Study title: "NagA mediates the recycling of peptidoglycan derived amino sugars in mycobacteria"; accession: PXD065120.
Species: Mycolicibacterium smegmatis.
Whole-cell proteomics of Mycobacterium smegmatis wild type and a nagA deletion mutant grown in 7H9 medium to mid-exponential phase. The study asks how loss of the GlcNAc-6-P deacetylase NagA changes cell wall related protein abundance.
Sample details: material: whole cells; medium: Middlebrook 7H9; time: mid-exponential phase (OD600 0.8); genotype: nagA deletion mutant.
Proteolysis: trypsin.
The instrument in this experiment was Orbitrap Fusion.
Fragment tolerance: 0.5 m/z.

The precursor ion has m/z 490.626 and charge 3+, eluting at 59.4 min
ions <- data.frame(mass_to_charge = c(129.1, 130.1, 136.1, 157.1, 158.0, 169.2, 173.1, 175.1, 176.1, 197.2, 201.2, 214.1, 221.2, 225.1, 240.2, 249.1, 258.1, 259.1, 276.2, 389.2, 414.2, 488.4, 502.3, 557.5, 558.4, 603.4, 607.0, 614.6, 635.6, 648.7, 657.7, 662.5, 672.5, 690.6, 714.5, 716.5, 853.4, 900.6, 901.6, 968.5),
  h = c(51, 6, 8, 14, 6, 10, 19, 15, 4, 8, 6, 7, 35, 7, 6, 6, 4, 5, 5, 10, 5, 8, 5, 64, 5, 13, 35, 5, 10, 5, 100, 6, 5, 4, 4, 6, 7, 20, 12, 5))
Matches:
* GVTVGRPMGLLLTR	firm
PTMs: none; Molecular formula: C64H116N20O17S; Monoisotopic mass: 1468.8548 Da; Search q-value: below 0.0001; Source protein: Bifunctional protein FolD (folD, A0QSY5); Position in protein: 167-180; Species: Mycolicibacterium smegmatis; Residues whose order the peaks leave open: G1-V2, P7-M8, G9-L10
Ions assigned: a2 129.1, b2 157.1, y1 175.1, b3-H2O 240.2, y2-NH3 259.1, y2 276.2, y3 389.2, b5 414.2, y4 502.3, y10^2 557.5, y11^2 607.0, y12^2 657.7, y6 672.5, y8 900.6, y8+i 901.6, b10 968.5